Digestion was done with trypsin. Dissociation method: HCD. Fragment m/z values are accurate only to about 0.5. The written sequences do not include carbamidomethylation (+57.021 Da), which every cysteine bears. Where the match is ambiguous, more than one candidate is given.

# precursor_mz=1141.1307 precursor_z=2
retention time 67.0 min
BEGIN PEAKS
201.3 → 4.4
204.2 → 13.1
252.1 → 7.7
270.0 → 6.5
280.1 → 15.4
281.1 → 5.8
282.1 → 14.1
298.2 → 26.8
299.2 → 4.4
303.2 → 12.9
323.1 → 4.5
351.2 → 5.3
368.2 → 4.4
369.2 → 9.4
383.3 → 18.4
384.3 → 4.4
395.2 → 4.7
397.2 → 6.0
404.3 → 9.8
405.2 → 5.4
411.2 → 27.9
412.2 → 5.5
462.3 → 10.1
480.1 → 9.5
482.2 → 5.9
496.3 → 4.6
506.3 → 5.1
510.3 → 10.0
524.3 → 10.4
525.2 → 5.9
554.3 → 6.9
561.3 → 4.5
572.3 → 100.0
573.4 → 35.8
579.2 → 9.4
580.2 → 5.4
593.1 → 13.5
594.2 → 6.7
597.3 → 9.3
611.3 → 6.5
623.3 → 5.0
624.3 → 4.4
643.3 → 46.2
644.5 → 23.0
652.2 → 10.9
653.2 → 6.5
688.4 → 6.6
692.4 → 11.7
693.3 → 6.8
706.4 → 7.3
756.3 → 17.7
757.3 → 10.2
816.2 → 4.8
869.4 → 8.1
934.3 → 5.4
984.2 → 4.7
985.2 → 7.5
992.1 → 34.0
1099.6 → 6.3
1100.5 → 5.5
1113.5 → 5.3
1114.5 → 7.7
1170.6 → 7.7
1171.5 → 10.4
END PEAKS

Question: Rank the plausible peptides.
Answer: VTVPSLILQCADDIIAPATVGK
Probability correct: 98%

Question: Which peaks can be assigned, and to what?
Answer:
204.2 y2
282.1 b3-H2O
303.2 y3
369.2 a4
397.2 b4
404.3 y4
554.3 y6-H2O
572.3 y6
573.4 y6 13C
579.2 b6-H2O
597.3 b6
643.3 y7
644.5 y7 13C
692.4 b7-H2O
693.3 b7-H2O 13C
869.4 y9
1099.6 y11
1100.5 y11 13C
1170.6 y12